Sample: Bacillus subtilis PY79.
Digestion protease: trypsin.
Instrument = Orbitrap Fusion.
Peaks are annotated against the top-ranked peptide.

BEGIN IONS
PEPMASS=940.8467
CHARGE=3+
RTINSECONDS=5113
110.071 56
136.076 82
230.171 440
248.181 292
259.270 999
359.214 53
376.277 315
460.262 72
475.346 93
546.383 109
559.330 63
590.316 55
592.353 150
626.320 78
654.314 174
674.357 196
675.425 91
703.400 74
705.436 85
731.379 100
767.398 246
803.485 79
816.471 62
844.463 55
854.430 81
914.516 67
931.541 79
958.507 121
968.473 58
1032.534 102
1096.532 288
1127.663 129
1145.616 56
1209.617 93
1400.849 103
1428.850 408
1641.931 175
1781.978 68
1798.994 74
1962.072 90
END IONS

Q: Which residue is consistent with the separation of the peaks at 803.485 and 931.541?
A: The interval measures 128.056 and matches glutamine (Q), residue mass 128.059.

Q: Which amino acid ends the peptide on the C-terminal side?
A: Lysine (K)

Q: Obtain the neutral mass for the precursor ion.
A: That works out to 2819.518 Da: (m/z − 1.00728) × 3.

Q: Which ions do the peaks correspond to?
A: {"y1": 376.277, "y2": 475.346, "y3": 546.383, "y4": 675.425, "y5": 803.485, "y6": 931.541, "y8": 1127.663, "b3": 654.314, "b4": 767.398, "b5": 854.430, "b6": 968.473, "b7": 1096.532, "b8": 1209.617, "y6-17": 914.516, "b3-64": 590.316, "b4-64": 703.400, "b7-64": 1032.534, "b8-64": 1145.616, "a3": 626.320, "immonium Y": 136.076, "intact tag": 230.171}

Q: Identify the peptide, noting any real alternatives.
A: [TMT6plex]-M[Oxidation]NYISNQLLSGLNPVQQEAVK[TMT6plex] - 99%

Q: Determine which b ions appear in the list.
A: b3, b4, b5, b6, b7 and b8.

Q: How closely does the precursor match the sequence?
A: The m/z should be 940.8492 in theory, so the error is -2.6 ppm.

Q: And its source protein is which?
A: ATP-dependent DNA helicase PcrA (pcrA, O34580), residues 1 to 21.

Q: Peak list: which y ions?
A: y1, y2, y3, y4, y5, y6 and y8.